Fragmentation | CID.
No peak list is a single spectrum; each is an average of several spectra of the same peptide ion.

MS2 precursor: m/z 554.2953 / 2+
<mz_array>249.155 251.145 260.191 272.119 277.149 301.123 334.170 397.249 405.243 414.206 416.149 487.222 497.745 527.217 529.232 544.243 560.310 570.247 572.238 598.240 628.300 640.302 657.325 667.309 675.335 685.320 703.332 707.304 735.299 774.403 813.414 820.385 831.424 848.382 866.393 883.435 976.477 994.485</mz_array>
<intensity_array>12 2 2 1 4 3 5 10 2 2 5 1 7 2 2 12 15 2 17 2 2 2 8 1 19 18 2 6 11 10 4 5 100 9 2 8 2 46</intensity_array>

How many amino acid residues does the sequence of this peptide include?
Length: 9 residues.

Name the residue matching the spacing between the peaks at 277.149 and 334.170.
The peaks are 57.021 apart, matching glycine (G) with residue mass 57.021.

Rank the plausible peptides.
IYGVDYHLK
Probability correct: 99%

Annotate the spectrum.
a2 = 249.155; int. HL = 251.145; y2 = 260.191; int. GVD = 272.119; b2 = 277.149; int. YH = 301.123; b3 = 334.170; y3 = 397.249; int. YHL = 414.206; int. DYH = 416.149; y8(2+) = 497.745; int. DYHL = 529.232; y4 = 560.310; y5-H2O = 657.325; y5 = 675.335; y6 = 774.403; y7-H2O = 813.414; a7 = 820.385; y7 = 831.424; b7 = 848.382; y8-H2O = 976.477; y8 = 994.485

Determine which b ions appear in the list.
b2, b3 and b7.

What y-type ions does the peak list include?
y2, y3, y4, y5, y6, y7 and y8.

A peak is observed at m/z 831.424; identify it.
m/z 831.424: y7, the last 7 residues (GVDYHLK), charge 1+.